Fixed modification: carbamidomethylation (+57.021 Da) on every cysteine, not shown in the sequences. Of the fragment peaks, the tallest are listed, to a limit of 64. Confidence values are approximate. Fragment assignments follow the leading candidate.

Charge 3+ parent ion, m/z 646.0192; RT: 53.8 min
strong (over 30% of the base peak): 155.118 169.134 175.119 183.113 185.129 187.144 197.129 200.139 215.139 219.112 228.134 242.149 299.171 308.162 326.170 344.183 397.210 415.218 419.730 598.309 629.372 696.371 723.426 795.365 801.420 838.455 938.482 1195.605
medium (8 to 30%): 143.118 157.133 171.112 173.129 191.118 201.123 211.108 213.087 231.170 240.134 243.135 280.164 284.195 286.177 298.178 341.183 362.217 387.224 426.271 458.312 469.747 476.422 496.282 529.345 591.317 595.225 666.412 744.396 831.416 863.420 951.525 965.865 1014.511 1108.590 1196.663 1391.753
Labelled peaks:
m/z 175.119: y1+ +R
m/z 629.372: y5+
m/z 744.396: y6+ +D
m/z 801.420: y7+ +G
m/z 938.482: y8+ +H
m/z 469.747: y8++
m/z 1108.590: y10+ +GL
m/z 1195.605: y11+ +S
m/z 598.309: y11++
m/z 1391.753: y13+ +PV
m/z 696.371: y13++
m/z 228.134: b2+ +NL
m/z 299.171: b3+ +A
m/z 211.108: b2-NH3+
m/z 723.426: b7-H2O+
m/z 200.139: a2+
m/z 341.183: int PVSG
Hits:
#1 NLAFVPVSGLHGDNLVQR (prob. 0.99)
Calculated monoisotopic mass: 1935.0326 Da | Bonds covered: 10 of 17 | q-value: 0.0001 | From protein: Elongation factor 1 alpha-like protein (MMYC01_200048, A0A150ASK9) | Location: 590-607 | Protein's organism: Madurella mycetomatis

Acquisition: Sample organism: Madurella mycetomatis. Sample details: strain: MM55; material: mycelia; treatment: iron limitation; time: 7 days; medium: iron-deplete yeast nitrogen base with glucose and glutamine, pH 6.5; extract: SDS lysate, FASP tryptic digest. Digestion enzyme: trypsin. Instrument used: Q Exactive. Fragmentation used: HCD.